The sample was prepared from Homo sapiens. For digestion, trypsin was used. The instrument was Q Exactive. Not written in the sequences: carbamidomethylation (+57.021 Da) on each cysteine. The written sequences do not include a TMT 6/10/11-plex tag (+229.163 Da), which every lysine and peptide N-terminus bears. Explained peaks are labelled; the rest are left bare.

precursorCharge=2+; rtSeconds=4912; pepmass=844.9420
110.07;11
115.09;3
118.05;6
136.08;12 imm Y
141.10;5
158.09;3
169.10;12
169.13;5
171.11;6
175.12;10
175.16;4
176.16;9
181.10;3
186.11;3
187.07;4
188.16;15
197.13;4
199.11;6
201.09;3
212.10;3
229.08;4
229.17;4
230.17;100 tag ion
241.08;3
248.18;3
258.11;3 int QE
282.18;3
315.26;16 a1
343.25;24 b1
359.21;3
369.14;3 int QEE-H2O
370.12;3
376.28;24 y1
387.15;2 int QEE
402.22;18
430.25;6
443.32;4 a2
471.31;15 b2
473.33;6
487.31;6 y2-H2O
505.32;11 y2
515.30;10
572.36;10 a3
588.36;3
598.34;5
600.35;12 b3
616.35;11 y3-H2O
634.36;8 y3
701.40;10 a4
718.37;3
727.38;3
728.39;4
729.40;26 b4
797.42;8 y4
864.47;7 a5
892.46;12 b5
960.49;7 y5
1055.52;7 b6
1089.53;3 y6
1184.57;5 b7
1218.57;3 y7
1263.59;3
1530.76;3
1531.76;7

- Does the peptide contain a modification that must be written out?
  No, nothing to report.

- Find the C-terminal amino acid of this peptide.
  Lysine (K)

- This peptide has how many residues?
  The peptide has 9 residues.

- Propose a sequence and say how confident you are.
  LQEEYYEEK (99%)

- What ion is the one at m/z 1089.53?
  m/z 1089.53 corresponds to y6, i.e. the last 6 residues (EYYEEK), charge 1+.